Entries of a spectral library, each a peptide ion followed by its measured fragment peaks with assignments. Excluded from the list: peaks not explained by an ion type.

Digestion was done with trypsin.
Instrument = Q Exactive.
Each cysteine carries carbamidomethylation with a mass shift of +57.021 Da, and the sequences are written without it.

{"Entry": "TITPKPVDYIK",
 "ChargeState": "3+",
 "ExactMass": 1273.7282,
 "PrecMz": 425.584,
 "ms2": [[129.102,56,"y1-H2O"],[130.087,15,"y1-NH3"],[136.076,23,"imm. Y"],[147.113,19,"y1"],[171.113,7,"internal TP-CO"],[181.097,3,"internal TP-H2O"],[187.145,100,"a2"],[197.128,6,"b2-H2O"],[199.108,5,"internal TP"],[215.139,9,"b2"],[226.155,20,"internal PK"],[251.102,3,"internal DY-CO"],[260.197,4,"y2"],[279.097,3,"internal DY"],[312.155,20,"internal PVD"],[327.203,4,"internal TPK"],[423.261,5,"y3"],[431.755,2,"y7^2"],[475.219,21,"internal PVDY"],[538.289,6,"y4"],[588.302,4,"internal PVDYI"],[637.354,2,"y5"],[700.363,2,"internal PKPVDY"],[716.394,4,"y6-H2O"],[734.408,38,"y6"],[862.498,4,"y7"]]}
P(correct): 0.99

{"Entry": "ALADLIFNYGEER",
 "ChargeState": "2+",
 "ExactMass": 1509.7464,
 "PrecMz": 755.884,
 "ms2": [[120.081,19,"imm. F"],[136.076,7,"imm. Y"],[157.134,60,"a2"],[175.119,21,"y1"],[185.129,61,"b2"],[187.072,5,"internal AD"],[256.167,4,"b3"],[278.114,3,"internal NY"],[300.156,33,"internal LAD"],[304.161,16,"y2"],[371.193,28,"b4"],[413.237,6,"internal LADL"],[456.281,11,"a5"],[484.277,7,"b5"],[490.224,5,"y4"],[653.285,8,"y5"],[767.331,27,"y6"],[914.402,100,"y7"],[1027.481,69,"y8"],[1140.564,22,"y9"],[1255.584,27,"y10"],[1326.642,28,"y11"]]}
P(correct): 0.99

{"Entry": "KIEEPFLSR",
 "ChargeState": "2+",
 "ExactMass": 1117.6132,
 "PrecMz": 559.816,
 "ms2": [[101.107,10,"a1"],[102.056,10,"imm. E"],[120.081,13,"imm. F"],[175.119,13,"y1"],[224.175,10,"b2-H2O"],[242.187,10,"b2"],[356.146,23,"internal EEP"],[500.273,5,"b4"],[619.359,61,"y5"],[748.394,15,"y6"],[877.441,100,"y7"],[990.524,55,"y8"]]}
P(correct): 0.99